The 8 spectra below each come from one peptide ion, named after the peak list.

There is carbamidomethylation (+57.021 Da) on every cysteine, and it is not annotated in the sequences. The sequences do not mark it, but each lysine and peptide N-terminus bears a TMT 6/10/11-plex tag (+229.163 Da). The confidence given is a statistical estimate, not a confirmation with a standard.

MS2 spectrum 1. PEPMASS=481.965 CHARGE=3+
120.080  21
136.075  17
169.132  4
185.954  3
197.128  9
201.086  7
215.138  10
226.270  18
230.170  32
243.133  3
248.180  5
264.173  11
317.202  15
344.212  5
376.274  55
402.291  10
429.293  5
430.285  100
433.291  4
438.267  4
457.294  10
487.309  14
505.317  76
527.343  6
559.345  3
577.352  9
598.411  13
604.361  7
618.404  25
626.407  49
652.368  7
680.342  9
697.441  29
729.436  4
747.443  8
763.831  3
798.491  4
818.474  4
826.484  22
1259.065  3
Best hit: SLPVAEIEK, very strong, 99%
Calculated mass: 1442.8750 Da
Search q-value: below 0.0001
Assignments:
169.13 → internal PV-28
197.13 → internal PV
201.09 → internal AE
215.14 → internal EI-28
230.17 → cleaved tag
243.13 → internal EI
317.20 → b1
376.27 → y1
402.29 → a2
430.29 → b2
487.31 → y2-18
505.32 → y2
527.34 → b3
598.41 → a4
618.40 → y3
626.41 → b4
697.44 → b5
729.44 → y4-18
747.44 → y4
798.49 → a6
818.47 → y5
826.48 → b6

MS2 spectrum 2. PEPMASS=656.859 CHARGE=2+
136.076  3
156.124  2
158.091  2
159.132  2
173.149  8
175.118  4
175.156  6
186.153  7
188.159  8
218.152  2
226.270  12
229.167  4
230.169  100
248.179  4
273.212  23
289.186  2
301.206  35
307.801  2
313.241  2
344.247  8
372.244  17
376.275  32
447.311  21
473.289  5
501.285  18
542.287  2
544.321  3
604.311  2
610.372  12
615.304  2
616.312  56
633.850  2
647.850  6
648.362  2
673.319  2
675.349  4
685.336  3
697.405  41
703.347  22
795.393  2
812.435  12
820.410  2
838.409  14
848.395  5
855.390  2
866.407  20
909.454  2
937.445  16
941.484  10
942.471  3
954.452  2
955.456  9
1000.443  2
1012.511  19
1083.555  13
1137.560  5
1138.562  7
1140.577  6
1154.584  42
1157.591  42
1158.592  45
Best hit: AAEDSYAK, very strong, 99%
Calculated mass: 1311.7076 Da
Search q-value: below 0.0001
Assignments:
136.08 → immonium Y
230.17 → cleaved tag
273.21 → a1
301.21 → b1
344.25 → a2
372.24 → b2
376.28 → y1
447.31 → y2
473.29 → a3
501.29 → b3
610.37 → y3
616.31 → b4
647.85 → parent-18^2
675.35 → a5
685.34 → b5-18
697.41 → y4
703.35 → b5
812.44 → y5
838.41 → a6
848.40 → b6-18
866.41 → b6
909.45 → a7
937.45 → b7
941.48 → y6
1012.51 → y7

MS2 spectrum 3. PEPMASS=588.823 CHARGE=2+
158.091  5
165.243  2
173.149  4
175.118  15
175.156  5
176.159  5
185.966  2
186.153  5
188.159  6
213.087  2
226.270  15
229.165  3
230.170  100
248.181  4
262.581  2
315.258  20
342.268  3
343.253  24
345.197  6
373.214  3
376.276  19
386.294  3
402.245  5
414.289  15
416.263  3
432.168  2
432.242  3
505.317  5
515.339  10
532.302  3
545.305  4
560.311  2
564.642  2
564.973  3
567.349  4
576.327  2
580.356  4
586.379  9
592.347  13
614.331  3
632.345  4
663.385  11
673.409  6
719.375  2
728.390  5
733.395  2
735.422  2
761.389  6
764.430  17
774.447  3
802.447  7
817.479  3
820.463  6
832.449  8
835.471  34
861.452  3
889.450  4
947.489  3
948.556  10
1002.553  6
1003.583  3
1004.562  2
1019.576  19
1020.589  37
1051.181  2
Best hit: DLSSEQIR, strong, 90%
Calculated mass: 1175.6349 Da
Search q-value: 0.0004
Assignments:
158.09 → y1-17
175.12 → y1
230.17 → cleaved tag
345.20 → b1
416.26 → y3
545.31 → b3
614.33 → b4-18
632.35 → b4
719.38 → y6
733.40 → a5
761.39 → b5
832.45 → y7
861.45 → a6
889.45 → b6

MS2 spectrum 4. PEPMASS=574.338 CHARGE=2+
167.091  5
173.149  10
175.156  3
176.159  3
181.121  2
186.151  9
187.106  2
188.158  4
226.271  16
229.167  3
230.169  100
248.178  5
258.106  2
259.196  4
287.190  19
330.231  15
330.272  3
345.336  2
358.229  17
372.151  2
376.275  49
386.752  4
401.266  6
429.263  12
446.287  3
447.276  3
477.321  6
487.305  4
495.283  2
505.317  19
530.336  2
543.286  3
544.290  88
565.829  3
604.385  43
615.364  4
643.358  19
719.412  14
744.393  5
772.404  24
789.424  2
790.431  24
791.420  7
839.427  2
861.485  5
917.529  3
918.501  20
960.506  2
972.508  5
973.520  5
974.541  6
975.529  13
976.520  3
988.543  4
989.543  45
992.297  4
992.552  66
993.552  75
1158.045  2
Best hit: GAADVEK, very strong, 99%
Calculated mass: 1146.6650 Da
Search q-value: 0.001
Assignments:
230.17 → cleaved tag
258.11 → internal AAD
259.20 → a1
287.19 → b1
330.23 → a2
358.23 → b2
376.28 → y1
401.27 → a3
429.26 → b3
487.31 → y2-18
505.32 → y2
544.29 → b4
565.83 → parent-17^2
604.39 → y3
615.36 → a5
643.36 → b5
719.41 → y4
772.40 → b6
861.49 → y6

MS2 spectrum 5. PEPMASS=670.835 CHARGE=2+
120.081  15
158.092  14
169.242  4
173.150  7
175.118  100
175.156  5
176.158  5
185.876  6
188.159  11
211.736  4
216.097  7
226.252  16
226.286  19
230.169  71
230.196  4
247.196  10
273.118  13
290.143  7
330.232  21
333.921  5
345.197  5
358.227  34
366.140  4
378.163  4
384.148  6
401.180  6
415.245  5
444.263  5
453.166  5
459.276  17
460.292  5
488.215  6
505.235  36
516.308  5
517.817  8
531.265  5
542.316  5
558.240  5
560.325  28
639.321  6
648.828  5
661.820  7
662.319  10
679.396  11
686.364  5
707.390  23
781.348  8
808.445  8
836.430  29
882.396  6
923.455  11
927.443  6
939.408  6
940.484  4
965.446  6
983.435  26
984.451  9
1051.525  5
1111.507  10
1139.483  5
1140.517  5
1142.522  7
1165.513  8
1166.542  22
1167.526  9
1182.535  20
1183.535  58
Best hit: QTTFESQDR, very strong, 99%
Calculated mass: 1339.6571 Da
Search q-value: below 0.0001
Assignments:
120.08 → immonium F
158.09 → y1-17
175.12 → y1
216.10 → internal SQ
230.17 → cleaved tag
273.12 → y2-17
290.14 → y2
330.23 → a1
358.23 → b1
378.16 → internal TFE
401.18 → y3-17
459.28 → b2
488.22 → y4-17
505.24 → y4
542.32 → b3-18
560.33 → b3
661.82 → parent-18^2
662.32 → parent-17^2
679.40 → a4
707.39 → b4
781.35 → y6
836.43 → b5
882.40 → y7
923.46 → b6
965.45 → y8-18
983.44 → y8
1051.53 → b7
1166.54 → b8

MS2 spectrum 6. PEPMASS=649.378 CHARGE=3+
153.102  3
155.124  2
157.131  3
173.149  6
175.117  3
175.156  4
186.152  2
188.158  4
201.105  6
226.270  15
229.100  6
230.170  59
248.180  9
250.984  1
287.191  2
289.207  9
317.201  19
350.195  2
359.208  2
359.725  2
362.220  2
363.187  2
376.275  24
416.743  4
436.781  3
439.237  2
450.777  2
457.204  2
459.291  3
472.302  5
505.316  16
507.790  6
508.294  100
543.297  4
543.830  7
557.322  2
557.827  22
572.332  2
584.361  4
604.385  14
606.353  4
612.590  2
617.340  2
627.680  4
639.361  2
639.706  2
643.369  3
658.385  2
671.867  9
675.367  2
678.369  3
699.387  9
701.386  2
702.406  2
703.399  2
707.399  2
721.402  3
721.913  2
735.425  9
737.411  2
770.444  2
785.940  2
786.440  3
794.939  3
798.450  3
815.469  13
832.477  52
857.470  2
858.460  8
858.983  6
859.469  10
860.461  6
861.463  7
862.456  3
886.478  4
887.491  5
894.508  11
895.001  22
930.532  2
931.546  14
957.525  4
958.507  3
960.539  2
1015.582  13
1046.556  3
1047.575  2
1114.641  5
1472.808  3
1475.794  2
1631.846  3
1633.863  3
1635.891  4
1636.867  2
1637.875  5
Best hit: SPEKDVPMVEK, very strong, 99%
Calculated mass: 1945.1163 Da
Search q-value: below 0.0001
Assignments:
201.11 → internal PM-28
229.10 → internal PM
230.17 → cleaved tag
289.21 → a1
317.20 → b1
359.21 → y4-18^2
376.28 → y1
416.74 → y5^2
450.78 → b4^2
505.32 → y2
508.29 → b5^2
543.30 → b3
557.83 → b6^2
584.36 → internal PEK
604.39 → y3
606.35 → b7^2
643.37 → parent-18^3
671.87 → b8^2
699.39 → internal PEKD
721.40 → b9^2
735.43 → y4
798.45 → internal PEKDV
815.47 → y10^2
832.48 → y5
931.55 → y6
1015.58 → b5
1114.64 → b6

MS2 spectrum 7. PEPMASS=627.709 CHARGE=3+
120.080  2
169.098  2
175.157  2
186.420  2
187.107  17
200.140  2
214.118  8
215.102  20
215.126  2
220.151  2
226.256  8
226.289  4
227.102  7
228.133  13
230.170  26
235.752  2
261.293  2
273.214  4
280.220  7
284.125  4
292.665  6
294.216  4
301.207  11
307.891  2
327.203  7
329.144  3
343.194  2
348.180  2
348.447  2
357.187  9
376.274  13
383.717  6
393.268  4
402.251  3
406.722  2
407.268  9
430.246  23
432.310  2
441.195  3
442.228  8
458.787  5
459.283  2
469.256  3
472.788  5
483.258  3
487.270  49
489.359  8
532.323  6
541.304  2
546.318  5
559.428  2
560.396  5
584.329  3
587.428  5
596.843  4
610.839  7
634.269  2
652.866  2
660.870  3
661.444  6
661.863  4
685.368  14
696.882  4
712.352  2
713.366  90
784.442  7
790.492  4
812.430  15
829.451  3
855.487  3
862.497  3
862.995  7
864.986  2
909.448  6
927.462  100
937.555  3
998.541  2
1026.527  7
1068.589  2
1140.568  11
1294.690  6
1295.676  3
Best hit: KPEMFETAIK, strong, 90%
Calculated mass: 1880.1050 Da
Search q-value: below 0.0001
Assignments:
120.08 → immonium F
230.17 → cleaved tag
294.22 → b1^2
376.27 → y1
407.27 → b3^2
472.79 → b4^2
489.36 → y2
546.32 → b5^2
559.43 → a1
560.40 → y3
587.43 → b1
610.84 → b6^2
661.44 → y4
696.88 → b8^2
790.49 → y5
937.56 → y6
1068.59 → y7
1294.69 → y9

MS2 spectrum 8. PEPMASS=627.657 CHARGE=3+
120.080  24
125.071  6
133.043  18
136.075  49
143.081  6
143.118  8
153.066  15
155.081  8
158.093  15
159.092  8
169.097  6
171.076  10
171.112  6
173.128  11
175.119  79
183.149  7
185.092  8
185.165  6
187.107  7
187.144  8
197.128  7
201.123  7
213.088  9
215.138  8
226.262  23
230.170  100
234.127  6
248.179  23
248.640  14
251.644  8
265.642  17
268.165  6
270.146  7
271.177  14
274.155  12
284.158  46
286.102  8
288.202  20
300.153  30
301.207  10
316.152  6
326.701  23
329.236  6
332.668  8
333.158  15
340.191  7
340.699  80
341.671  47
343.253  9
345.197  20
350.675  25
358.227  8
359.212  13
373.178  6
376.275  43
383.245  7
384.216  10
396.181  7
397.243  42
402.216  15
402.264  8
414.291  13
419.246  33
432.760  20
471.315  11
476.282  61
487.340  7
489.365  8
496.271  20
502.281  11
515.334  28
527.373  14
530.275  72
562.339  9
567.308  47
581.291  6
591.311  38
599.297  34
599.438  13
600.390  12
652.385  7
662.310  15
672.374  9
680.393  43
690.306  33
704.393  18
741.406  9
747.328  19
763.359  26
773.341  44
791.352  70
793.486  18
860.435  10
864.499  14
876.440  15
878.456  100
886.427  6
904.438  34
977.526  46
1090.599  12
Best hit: DGQCTLVSSLDSTLR, very strong, 99%
Calculated mass: 1879.9512 Da
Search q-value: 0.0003
Assignments:
133.04 → immonium C(cam)
158.09 → y1-17
175.12 → y1
230.17 → cleaved tag
271.18 → y2-17
288.20 → y2
316.15 → internal SLD
345.20 → b1
402.22 → b2
476.28 → y4
502.28 → a3
530.28 → b3
591.31 → y5
662.31 → a4
690.31 → b4
704.39 → y6
763.36 → a5
773.34 → b5-18
791.35 → b5
876.44 → a6
878.46 → y8
886.43 → b6-18
904.44 → b6
977.53 → y9
1090.60 → y10

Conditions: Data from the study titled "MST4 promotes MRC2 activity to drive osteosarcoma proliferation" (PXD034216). The biological material was derived from Homo sapiens. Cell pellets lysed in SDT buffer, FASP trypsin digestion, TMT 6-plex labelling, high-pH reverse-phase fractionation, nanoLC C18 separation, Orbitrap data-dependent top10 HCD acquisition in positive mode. The peptides result from digestion with trypsin. Run on Orbitrap Fusion, fragmented with HCD.